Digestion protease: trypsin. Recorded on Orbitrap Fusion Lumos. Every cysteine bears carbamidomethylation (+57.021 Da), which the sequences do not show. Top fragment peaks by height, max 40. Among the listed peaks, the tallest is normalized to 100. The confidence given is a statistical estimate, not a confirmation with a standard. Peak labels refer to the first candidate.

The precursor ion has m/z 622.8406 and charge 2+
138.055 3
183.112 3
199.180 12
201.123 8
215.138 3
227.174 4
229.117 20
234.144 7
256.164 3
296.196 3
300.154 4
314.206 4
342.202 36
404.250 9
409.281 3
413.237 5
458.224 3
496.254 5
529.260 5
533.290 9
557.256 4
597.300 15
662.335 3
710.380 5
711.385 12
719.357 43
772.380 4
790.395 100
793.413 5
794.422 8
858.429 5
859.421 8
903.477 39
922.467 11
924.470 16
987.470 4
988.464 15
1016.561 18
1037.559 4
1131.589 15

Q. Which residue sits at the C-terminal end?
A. That is lysine (K).

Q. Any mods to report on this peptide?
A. None.

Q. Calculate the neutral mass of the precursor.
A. 1243.667 Da, obtained as 2 × (m/z − 1.00728).

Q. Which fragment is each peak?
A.
234.144: y2
404.250: y4
533.290: y5
662.335: y6
719.357: y7
790.395: y8
903.477: y9
1016.561: y10
1131.589: y11
229.117: b2
342.202: b3
772.380: y8-H2O
201.123: a2
314.206: a3
199.180: internal LI-CO
227.174: internal LI
300.154: internal EGL
413.237: internal DLIA

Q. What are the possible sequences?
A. LDLIAGEEGLSK
ID confidence: 99%

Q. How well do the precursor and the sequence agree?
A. The theoretical m/z is 622.8403, which gives an error of +0.5 ppm.

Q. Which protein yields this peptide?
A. HPr kinase/phosphorylase (hprK, P60700), residues 13 to 24.